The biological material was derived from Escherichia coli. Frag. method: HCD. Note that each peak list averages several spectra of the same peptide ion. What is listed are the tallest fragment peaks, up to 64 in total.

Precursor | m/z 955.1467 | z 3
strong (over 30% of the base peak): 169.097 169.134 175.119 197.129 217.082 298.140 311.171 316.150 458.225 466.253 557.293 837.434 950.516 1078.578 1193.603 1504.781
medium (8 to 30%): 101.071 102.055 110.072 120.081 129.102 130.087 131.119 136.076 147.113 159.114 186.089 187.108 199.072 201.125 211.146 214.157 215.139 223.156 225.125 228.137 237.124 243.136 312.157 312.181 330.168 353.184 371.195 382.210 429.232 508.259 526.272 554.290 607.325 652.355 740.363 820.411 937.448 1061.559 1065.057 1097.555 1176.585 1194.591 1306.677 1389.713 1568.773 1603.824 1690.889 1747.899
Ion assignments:
466.253: y4
298.140: b3-H2O
837.434: y8
175.119: y1
316.150: b3
197.129: internal-PV
1078.578: y10
1193.603: y11
217.082: internal-SE
169.134: internal-PV-CO
557.293: b5
950.516: y9
458.225: internal-SELQ
169.097: b2-H2O
429.232: b4
1306.677: y12
652.355: y6
1389.713: y13-CH4SO
187.108: b2
1194.591: y11 M+1
330.168: internal-SEL
199.072: internal-SE-H2O
371.195: internal-ELQ
110.072: H immonium
1061.559: y10-NH3
101.071: Q immonium
102.055: E immonium
159.114: a2
225.125: internal-EL-H2O
1603.824: y15-CH4SO
353.184: internal-ELQ-H2O
215.139: internal-EL-CO
211.146: internal-IP
312.181: y2
228.137: internal-QV
1176.585: y11-NH3
243.136: internal-EL
820.411: y8-NH3
186.089: internal-GQ
312.157: internal-PVN[+0.9840]
Sequence: VSELQIPVN[+0.9840]AGSVDM[+15.9949]LDQLGQVSPGHR
Confidence: high
Also possible: none close
Modified residues: deamidation on N9 and oxidation on M15
Molecular formula: C121H199N35O43S
Matched intensity: 73%
Protein's organism: Escherichia coli
Stretches of unproven order: V1-S2, I6-M15, G20-Q21, V22-S23, P24-G25